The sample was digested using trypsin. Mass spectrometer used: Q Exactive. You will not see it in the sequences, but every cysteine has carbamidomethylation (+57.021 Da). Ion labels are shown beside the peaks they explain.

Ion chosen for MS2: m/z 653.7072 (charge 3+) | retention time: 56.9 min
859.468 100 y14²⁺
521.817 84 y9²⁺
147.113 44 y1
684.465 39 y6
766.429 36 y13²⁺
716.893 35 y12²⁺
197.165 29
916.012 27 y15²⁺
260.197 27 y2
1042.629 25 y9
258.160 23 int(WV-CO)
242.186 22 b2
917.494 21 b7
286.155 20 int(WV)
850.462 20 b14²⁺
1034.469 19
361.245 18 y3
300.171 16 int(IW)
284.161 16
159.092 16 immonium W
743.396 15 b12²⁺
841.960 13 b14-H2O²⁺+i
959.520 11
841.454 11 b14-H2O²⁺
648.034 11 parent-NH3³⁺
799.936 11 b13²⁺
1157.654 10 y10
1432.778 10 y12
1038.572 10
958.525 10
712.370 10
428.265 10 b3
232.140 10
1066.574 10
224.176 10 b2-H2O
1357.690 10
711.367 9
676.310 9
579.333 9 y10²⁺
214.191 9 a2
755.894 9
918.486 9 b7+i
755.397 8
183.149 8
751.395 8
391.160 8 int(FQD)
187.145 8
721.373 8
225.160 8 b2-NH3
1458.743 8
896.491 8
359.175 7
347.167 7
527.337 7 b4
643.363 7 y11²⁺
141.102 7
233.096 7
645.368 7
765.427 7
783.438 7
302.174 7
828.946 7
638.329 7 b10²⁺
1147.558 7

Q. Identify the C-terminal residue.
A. K = lysine.

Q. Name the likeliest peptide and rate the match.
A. KIWVFQDSRDPLLTIK (very high, 99%)